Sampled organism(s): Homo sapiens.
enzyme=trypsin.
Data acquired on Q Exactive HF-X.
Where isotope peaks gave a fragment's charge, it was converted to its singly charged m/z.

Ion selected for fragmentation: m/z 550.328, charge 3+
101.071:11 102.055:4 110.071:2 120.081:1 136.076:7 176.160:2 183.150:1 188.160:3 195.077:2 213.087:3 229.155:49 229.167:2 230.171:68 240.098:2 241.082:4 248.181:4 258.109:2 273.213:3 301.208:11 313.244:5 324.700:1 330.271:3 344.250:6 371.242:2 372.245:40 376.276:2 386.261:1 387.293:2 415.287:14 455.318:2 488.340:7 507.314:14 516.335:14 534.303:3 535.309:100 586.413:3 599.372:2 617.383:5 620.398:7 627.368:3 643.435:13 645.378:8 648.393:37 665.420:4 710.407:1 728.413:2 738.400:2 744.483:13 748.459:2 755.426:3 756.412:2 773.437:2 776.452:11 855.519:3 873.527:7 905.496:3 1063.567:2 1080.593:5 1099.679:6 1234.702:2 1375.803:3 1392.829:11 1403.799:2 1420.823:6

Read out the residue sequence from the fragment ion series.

The uncharged mass of the precursor at m/z 550.328 (3+) is 1647.962 Da.

In the y series, reading runs from the C-terminus and begins at water plus a proton (19.018):
y2 229.155: +210.137 = tentatively L/I + P, order unknown
y3 586.413: +357.258 = K(+229.16)
y4 643.435: +57.022 = G
y5 744.483: +101.048 = T
y6 873.527: +129.044 = E
What remains between the final y ion and the whole peptide (MH+)? 775.44 = a gap, not read here

b-ion ladder, read starting at the N-terminus, from a single proton (1.007):
b1 301.208: +300.201 = A with the terminal +229.16
b2 372.245: +71.037 = A
b3 535.309: +163.064 = Y
b4 648.393: +113.084 = L/I
b5 776.452: +128.059 = Q
b6 905.496: +129.044 = E
b8 1063.567: +158.071 = tentatively A + S, or G + T, order unknown
b9 1420.823: +357.256 = K(+229.16)
Delta (MH+ - H2O - last b): 210.14 = tentatively L/I + P, order unknown

Reading, N- to C-terminus: [+229.1629]-AAYLQETGK[+229.1629][210.137] (unresolved stretches are given as masses). Mass does not tell L from I, so L stands for either.

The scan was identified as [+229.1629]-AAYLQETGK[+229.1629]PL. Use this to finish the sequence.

PL accounts for the 210.137 gap (calc. 210.137).
The whole peptide comes to 1647.960 Da, against 1647.962 measured.

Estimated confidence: near certain, 99%
Peaks accounted for: 101.071 immonium Q; 102.055 immonium E; 136.076 immonium Y; 229.155 y2; 230.171 tag ion; 240.098 internal-QE-18; 258.109 internal-QE; 273.213 a1; 301.208 b1; 344.250 a2; 372.245 b2; 387.293 internal-GK[+229.1629]-28; 415.287 internal-GK[+229.1629]; 455.318 internal-K[+229.1629]P; 507.314 a3; 516.335 internal-TGK[+229.1629]; 535.309 b3; 586.413 y3; 620.398 a4; 643.435 y4; 645.378 internal-ETGK[+229.1629]; 648.393 b4; 744.483 y5; 748.459 a5; 776.452 b5; 855.519 y6-18; 873.527 y6; 905.496 b6; 1063.567 b8; 1392.829 a9; 1403.799 b9-17; 1420.823 b9